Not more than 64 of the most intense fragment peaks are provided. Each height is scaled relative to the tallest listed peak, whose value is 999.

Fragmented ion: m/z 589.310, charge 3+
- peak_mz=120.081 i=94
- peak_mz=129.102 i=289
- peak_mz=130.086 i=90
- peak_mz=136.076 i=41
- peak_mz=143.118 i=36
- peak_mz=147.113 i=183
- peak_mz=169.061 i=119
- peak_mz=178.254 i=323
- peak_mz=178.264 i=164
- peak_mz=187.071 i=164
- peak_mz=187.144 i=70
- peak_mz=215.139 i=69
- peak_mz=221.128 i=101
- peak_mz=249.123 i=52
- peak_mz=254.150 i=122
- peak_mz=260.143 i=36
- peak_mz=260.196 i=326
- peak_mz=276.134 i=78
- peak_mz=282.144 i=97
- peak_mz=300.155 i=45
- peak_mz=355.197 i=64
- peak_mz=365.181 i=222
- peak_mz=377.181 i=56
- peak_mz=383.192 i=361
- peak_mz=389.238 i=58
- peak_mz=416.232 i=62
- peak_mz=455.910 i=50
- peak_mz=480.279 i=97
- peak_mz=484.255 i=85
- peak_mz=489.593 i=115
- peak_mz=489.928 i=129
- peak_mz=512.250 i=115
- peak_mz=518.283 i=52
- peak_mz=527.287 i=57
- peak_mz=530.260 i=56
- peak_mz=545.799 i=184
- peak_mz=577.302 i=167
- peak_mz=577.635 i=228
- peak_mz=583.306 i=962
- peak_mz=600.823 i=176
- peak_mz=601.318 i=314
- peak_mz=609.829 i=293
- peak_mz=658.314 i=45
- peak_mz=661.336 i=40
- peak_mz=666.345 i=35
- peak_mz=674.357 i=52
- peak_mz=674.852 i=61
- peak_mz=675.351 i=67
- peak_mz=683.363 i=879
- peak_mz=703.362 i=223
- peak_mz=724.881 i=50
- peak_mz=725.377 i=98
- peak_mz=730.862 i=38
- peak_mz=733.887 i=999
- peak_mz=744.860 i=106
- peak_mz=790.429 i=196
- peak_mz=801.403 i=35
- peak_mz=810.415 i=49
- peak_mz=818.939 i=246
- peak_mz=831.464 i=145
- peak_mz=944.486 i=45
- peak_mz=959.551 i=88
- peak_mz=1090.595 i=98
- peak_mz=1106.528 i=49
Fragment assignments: y1 147.113, y2 260.196, y3 389.238, y4 518.283, y6 703.362, y7 831.464, y7++ 416.232, y8 959.551, y8++ 480.279, y9 1090.595, y9++ 545.799, y10++ 609.829, y11++ 683.363, y12++ 733.887, y12+++ 489.593, y13++ 790.429, y13+++ 527.287, y14++ 818.939, b2 187.071, b3 300.155, b14++ 810.415, y1-H2O 129.102, y1-NH3 130.086, y10-H2O++ 600.823, y10-NH3++ 601.318, y11-H2O++ 674.357, y11-NH3++ 674.852, y12-H2O++ 724.881, y12-NH3++ 725.377, b2-H2O 169.061, b3-H2O 282.144, b4-H2O 383.192, b5-H2O 530.260, b6-H2O 658.314, b13-H2O++ 744.860, b14-H2O++ 801.403, precursor-H2O+++ 583.306, LT-CO internal 187.144, LT internal 215.139, TF-CO internal 221.128, TF internal 249.123, MK internal 260.143, FQ internal 276.134, TFQ internal 377.181, imm F 120.081, y12+++ isotope 489.928, y11-NH3++ isotope 675.351
Call: EGLTFQMKKNAEELK (0.99)
Formula: C77H128N20O25S
Bond coverage: 13 of 14
Source protein: Apolipoprotein A-IV (APOA4, P06727)
Order not shown by the fragments: N10-A11

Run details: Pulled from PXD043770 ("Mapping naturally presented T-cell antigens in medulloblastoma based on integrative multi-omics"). The sample is from Homo sapiens. Sample details: material: brain tumor tissue; clinical group: medulloblastoma; extract: HLA class II immunoprecipitation (Tü39 and L243). Sample preparation did not include digestion with a protease. The measurements used Orbitrap Fusion Lumos as the mass spectrometer and HCD for fragmentation.